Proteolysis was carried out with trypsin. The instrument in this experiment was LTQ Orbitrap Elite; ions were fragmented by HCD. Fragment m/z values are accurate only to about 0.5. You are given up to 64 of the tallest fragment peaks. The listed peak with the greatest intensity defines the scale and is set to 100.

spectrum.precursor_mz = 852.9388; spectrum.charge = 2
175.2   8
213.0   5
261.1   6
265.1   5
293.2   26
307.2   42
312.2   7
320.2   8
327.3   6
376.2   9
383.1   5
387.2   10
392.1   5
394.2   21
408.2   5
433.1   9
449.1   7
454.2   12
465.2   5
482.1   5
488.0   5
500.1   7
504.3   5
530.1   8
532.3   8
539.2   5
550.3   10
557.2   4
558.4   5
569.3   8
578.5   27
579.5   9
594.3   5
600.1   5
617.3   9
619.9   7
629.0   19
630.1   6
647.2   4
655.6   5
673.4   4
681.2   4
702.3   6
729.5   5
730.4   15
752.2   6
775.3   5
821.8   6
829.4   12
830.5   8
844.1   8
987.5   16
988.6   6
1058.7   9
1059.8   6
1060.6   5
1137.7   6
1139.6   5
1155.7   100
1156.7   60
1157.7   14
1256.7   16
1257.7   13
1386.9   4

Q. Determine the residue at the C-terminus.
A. Arginine (R).

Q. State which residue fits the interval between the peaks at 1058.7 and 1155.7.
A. The two peaks differ by 97.0; this matches proline (P), residue mass 97.1.

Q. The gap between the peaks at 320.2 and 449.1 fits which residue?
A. Gap of 128.9 observed, consistent with residue mass 129.0 for glutamate (E).

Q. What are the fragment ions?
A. 175.2: y1; 312.2: y2; 383.1: y3; 454.2: y4; 617.3: y5; 730.4: y6; 829.4: y7; 987.5: y9; 1058.7: y10; 1155.7: y11; 578.5: y11^2+; 1256.7: y12; 629.0: y12^2+; 320.2: b3; 449.1: b4; 550.3: b5; 647.2: b6; 775.3: b8; 1137.7: y11-H2O; 619.9: y12-H2O^2+; 532.3: b5-H2O; 844.1: p-H2O^2+; 830.5: y7 isotope; 988.6: y9 isotope; 1059.8: y10 isotope; 1156.7: y11 isotope; 1257.7: y12 isotope

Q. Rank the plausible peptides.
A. GVYETPAGTVLYAAHR (almost certain, 99%)

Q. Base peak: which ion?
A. m/z 1155.7 is y11: the last 11 residues (PAGTVLYAAHR), charge 1+.

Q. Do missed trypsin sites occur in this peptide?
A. No missed sites.